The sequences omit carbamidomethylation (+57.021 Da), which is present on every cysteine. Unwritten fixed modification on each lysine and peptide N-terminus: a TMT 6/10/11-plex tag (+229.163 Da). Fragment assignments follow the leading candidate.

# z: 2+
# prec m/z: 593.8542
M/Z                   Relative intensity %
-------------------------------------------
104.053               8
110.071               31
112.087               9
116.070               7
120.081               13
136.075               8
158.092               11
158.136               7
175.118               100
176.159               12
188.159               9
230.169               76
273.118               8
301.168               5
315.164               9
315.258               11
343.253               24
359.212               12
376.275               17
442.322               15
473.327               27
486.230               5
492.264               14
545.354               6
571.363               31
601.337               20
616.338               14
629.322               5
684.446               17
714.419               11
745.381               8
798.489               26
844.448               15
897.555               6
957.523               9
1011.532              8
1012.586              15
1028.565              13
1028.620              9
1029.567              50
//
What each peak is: [(175.118, "y1 +R"), (616.338, "y5"), (745.381, "y6 +E"), (844.448, "y7 +V"), (343.253, "b1 +L"), (442.322, "b2 +V"), (571.363, "b3 +E"), (684.446, "b4 +L"), (798.489, "b5 +N"), (897.555, "b6 +V"), (1012.586, "b7 +D"), (158.092, "y1-NH3"), (273.118, "y2-NH3"), (486.230, "y4-NH3"), (315.258, "a1"), (112.087, "Imm-R-NH3"), (230.169, "cleaved tag")]
Peptide call: LVELNVDR [99%]
Molecular formula: C49[13C]4H92N13[15N]O16
Calculated monoisotopic mass: 1185.6920 Da
Precursor mass error: +1.5 ppm
Intensity explained: 56%
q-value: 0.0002
Neutral mass: 1185.694 Da

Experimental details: Material from Nematostella vectensis was analysed. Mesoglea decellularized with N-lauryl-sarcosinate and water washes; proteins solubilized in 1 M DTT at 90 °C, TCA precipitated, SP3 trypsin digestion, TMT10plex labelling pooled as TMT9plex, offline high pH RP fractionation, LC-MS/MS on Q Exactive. The sample: material: decellularized mesoglea (extracellular matrix). Cleaved with trypsin. Mass spectrometer used: Q Exactive.